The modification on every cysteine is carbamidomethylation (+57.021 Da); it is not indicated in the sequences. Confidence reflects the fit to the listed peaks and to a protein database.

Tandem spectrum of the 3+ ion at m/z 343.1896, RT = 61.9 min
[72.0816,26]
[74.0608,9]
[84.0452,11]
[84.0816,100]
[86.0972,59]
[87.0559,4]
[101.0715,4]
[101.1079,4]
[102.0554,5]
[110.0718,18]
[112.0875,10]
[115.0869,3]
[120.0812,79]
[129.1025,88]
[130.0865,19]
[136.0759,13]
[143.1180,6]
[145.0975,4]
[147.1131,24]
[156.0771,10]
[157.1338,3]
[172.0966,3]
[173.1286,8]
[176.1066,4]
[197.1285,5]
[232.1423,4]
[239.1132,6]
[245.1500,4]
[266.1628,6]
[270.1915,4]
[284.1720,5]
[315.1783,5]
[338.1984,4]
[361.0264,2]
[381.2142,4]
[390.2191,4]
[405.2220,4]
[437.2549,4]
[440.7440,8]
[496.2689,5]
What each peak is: 84.0816: imm(K-17), 129.1025: y1-18, 120.0812: imm(F), 72.0816: imm(V), 147.1131: y1, 130.0865: y1-17, 110.0718: imm(H), 74.0608: y1^2, 440.7440: y7^2, 266.1628: y2-18, 284.1720: y2, 496.2689: b4-18, 390.2191: y6^2, 101.1079: imm(K)
Likeliest peptide: FTHKMVHK
Match confidence: 95%
Elemental formula: C47H74N14O10S
Precursor error: +3.6 ppm
Matched intensity: 67%
Bond coverage: 4 of 7
Measured neutral mass: 1026.547 Da
Stretches of unproven order: H3-V6

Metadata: The sample originates from Homo sapiens. Conditions of this sample: material: glioblastoma cell line cells. Fragmentation mode: HCD.